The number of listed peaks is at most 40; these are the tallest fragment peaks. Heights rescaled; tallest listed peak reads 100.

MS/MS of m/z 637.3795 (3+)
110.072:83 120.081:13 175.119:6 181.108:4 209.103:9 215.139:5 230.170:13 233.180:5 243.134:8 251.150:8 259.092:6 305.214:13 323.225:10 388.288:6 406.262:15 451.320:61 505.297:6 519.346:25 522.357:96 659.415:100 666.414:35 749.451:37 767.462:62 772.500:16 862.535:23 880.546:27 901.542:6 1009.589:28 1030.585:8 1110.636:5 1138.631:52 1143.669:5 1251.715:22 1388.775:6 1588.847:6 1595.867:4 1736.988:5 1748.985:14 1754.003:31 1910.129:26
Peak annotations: {"y1 +K[TMTpro]": 451.320, "y2 +A": 522.357, "y3 +H": 659.415, "y4 +L": 772.500, "y5 +E": 901.542, "y6 +E": 1030.585, "y7 +L": 1143.669, "b1 +[TMTpro]-T": 406.262, "b2 +L": 519.346, "b3 +F": 666.414, "b4 +T": 767.462, "b5 +L": 880.546, "b6 +E": 1009.589, "b7 +E": 1138.631, "b8 +L": 1251.715, "b9 +H": 1388.775, "b4-H2O": 749.451, "b5-H2O": 862.535, "a7": 1110.636, "precursor": 1910.129, "internal HA-CO": 181.108, "internal HA": 209.103, "internal TL": 215.139, "internal LE": 243.134, "internal LH": 251.150, "internal EE": 259.092, "imm H": 110.072, "imm F": 120.081, "tag ion": 305.214}
Hits:
1. [TMTpro]-TLFTLEELHAK[TMTpro] - confident
Modified residues: a TMTpro tag on the N-terminus and a TMTpro tag on K11
Elemental formula: C76[13C]14H146N16[15N]4O24
Precursor mass error: -0.2 ppm
Cleavages seen: 10 of 10
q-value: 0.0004
Species: Python bivittatus
Stretches of unproven order: none

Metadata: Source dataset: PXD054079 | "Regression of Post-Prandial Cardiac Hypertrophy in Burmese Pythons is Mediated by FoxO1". Species of origin: Python bivittatus. Digest: trypsin. Analysis was carried out on Q Exactive HF-X. Fragment peaks have been charge-reduced to 1+ wherever their charge could be determined.